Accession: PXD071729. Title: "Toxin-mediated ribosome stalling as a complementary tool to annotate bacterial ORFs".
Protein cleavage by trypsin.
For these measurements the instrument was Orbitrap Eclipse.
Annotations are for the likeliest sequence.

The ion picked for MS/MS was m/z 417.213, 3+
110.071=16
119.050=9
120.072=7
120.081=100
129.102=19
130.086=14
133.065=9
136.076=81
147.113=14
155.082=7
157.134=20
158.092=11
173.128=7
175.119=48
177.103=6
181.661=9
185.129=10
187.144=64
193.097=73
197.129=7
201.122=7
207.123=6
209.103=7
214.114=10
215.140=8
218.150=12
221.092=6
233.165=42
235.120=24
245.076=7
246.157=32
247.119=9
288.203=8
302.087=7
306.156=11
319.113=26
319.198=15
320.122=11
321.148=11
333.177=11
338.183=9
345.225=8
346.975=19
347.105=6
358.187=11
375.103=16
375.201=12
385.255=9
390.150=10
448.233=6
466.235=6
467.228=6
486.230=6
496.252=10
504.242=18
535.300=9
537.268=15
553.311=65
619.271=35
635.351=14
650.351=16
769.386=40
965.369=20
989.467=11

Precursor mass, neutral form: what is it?
1248.617 Da, calculated as (m/z − 1.00728) × 3.

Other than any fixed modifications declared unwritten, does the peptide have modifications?
No, none to report.

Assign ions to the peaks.
F immonium 120.08, Y immonium 136.08, y5 553.31, a2 233.17, y7 769.39, y1-18 129.10, H immonium 110.07, y3 319.20, y1 147.11, y1-17 130.09, internal PHA 306.16, y9 989.47, y5-18 535.30, y9-18^2 486.23

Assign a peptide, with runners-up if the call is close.
LFGYSEPHATK
Conf.: 0.98

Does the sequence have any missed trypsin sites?
Zero missed sites.